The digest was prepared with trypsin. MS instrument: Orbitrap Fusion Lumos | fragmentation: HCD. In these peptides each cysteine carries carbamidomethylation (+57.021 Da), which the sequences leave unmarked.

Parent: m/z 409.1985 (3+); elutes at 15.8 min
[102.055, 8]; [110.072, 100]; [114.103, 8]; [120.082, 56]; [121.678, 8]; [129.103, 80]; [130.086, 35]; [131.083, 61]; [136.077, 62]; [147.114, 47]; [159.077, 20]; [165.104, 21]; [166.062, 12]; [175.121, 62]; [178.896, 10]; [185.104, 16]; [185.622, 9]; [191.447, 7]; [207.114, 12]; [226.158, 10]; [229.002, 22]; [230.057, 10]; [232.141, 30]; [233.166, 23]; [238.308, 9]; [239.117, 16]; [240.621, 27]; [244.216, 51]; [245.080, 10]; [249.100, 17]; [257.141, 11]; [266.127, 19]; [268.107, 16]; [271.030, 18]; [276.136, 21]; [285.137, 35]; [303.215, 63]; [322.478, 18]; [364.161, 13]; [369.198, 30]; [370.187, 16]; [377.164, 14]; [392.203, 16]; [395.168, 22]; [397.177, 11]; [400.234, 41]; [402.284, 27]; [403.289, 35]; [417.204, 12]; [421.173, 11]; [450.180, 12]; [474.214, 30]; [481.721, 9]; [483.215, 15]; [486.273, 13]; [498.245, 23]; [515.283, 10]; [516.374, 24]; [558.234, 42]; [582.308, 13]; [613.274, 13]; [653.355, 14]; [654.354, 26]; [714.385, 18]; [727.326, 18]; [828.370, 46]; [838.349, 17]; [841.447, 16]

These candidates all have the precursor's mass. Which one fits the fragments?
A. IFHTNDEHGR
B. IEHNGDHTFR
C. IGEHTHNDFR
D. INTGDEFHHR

Chosen: A (IFHTNDEHGR). How many b and y ions match? 10 for A, 2 for B, 2 for C and 1 for D.

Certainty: 99%
Ions assigned:
immonium E: 102.055
immonium H: 110.072
immonium F: 120.082
y1: 175.121
y3^2: 185.104
y2: 232.141
a2: 233.166
y4-H2O^2: 240.621
y8^3: 322.478
y6^2: 364.161
y3: 369.198
y8-H2O^2: 474.214
y8^2: 483.215
y4: 498.245
y5: 613.274
y6: 727.326
y7: 828.370